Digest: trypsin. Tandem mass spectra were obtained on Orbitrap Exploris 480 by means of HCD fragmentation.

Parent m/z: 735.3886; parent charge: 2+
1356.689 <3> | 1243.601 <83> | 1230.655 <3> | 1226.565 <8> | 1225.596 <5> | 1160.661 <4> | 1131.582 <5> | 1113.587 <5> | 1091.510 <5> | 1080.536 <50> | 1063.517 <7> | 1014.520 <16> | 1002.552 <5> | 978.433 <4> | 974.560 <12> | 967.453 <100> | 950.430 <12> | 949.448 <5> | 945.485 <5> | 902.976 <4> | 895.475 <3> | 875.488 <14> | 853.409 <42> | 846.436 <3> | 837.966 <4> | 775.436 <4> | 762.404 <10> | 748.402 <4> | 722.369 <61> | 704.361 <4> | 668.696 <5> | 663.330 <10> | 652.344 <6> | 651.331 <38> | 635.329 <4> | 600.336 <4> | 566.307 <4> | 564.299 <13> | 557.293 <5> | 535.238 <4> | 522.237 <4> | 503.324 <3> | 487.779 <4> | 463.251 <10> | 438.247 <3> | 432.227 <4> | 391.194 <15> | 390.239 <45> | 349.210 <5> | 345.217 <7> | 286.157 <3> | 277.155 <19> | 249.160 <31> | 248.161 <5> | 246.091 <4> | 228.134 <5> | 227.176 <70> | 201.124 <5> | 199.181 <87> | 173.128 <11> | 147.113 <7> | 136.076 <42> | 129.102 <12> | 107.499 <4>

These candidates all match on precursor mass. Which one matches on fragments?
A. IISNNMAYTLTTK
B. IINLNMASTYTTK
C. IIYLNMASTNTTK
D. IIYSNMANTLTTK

Answer: C (IIYLNMASTNTTK). Series b and y, matched ions: 6 for A, 6 for B, 16 for C and 8 for D.

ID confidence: confident
Identified fragments: 129.102 [y1-H2O], 136.076 [Y immonium], 147.113 [y1], 199.181 [a2], 227.176 [b2], 228.134 [internal LN], 246.091 [internal NM], 248.161 [y2], 249.160 [internal IY-CO], 277.155 [internal IY], 349.210 [y3], 390.239 [b3], 463.251 [y4], 503.324 [b4], 522.237 [internal YLNM], 564.299 [y5], 600.336 [b5-NH3], 651.331 [y6], 704.361 [y7-H2O], 722.369 [y7], 748.402 [b6], 853.409 [y8], 949.448 [y9-H2O], 950.430 [y9-NH3], 967.453 [y9], 1063.517 [y10-NH3], 1080.536 [y10], 1225.596 [y11-H2O], 1226.565 [y11-NH3], 1243.601 [y11], 1356.689 [y12]